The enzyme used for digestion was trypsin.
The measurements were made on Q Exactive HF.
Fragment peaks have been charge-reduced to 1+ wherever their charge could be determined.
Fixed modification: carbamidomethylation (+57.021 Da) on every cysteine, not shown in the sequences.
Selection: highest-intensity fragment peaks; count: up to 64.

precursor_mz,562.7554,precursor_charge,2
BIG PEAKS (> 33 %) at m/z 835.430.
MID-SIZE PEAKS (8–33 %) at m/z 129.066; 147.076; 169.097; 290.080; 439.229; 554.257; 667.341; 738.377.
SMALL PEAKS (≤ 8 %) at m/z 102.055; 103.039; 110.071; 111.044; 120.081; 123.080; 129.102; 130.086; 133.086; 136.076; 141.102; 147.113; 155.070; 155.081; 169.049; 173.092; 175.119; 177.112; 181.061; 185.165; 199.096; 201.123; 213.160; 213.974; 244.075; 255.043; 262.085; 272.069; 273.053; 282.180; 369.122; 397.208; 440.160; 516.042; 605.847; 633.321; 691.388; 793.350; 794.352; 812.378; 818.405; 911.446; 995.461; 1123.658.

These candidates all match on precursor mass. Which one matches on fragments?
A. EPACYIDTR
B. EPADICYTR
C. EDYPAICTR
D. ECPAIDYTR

The answer is D, ECPAIDYTR.

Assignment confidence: 99%
Fragment matches:
- 102.06: a1
- 136.08: immonium Y
- 141.10: internal-PA-CO
- 169.10: internal-PA
- 175.12: y1
- 262.09: a2
- 272.07: b2-H2O
- 282.18: internal-PAI
- 290.08: b2
- 369.12: b3-H2O
- 397.21: internal-PAID
- 439.23: y3
- 440.16: b4-H2O
- 554.26: y4
- 667.34: y5
- 738.38: y6
- 818.41: y7-NH3
- 835.43: y7
- 995.46: y8